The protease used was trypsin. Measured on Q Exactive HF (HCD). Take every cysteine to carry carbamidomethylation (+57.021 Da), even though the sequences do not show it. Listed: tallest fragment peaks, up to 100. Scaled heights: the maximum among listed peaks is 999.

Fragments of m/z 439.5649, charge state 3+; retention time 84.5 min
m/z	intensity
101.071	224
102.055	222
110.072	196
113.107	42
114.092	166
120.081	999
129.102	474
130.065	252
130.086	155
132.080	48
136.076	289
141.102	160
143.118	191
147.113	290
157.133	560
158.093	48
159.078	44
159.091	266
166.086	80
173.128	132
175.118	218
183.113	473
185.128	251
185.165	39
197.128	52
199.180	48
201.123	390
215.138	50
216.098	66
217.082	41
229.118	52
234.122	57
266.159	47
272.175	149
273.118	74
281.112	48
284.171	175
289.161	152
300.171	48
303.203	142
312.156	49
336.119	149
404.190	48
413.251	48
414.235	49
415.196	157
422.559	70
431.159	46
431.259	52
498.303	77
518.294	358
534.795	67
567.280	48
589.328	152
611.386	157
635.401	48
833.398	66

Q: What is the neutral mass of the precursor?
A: Result 1315.673 Da; calc: (m/z − 1.00728) × 3.

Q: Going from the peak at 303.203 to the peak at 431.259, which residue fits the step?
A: The residue mass of glutamine (Q) is 128.059, which matches the gap of 128.056.

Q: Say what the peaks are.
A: 147.113 y1 +K | 303.203 y3 +GV | 431.259 y4 +Q | 518.294 y5 +S | 589.328 y6 +A | 833.398 y8 +DE | 185.128 b2 +AI | 129.102 y1-H2O | 130.086 y1-NH3 | 413.251 y4-H2O | 414.235 y4-NH3 | 157.133 a2 | 273.118 int. SQG | 415.196 int. IWD | 431.159 int. WDE | 101.071 Imm-Q | 102.055 Imm-E | 159.091 Imm-W

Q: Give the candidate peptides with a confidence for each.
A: AIIWDEASQGVK (0.99)